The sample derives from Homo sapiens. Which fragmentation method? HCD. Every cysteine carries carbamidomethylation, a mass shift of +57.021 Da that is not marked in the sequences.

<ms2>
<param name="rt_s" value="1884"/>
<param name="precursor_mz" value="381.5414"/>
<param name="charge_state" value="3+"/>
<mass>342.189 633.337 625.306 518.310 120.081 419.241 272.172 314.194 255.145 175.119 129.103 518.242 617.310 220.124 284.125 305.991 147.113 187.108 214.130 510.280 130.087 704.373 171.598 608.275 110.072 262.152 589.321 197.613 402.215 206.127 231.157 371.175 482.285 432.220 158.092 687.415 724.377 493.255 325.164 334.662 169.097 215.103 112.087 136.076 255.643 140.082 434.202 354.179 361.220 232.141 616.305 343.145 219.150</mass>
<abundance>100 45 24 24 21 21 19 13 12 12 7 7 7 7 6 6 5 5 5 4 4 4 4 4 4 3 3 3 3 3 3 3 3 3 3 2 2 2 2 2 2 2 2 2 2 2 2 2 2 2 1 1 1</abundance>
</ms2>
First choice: RGQPADVFPR - 0.99
Chemical formula: C50H79N17O14
Precursor neutral mass: 1141.602 Da
Order not fixed by the main ion series: R1-G2
Labelled peaks:
112.087 → imm(R-NH3)
120.081 → imm(F)
158.092 → y1-NH3
169.097 → int PA
171.598 → b3^2
175.119 → y1
187.108 → int DV-CO
214.130 → b2
215.103 → int DV
220.124 → b4^2
255.145 → y2-NH3
255.643 → b5^2
272.172 → y2
284.125 → int PAD
314.194 → a3
325.164 → b3-NH3
342.189 → b3
354.179 → b7-NH3^2
402.215 → y3-NH3
419.241 → y3
482.285 → a5
493.255 → b5-NH3
510.280 → b5
518.310 → y4
608.275 → b6-NH3
616.305 → y5-NH3
625.306 → b6
633.337 → y5
704.373 → y6
724.377 → b7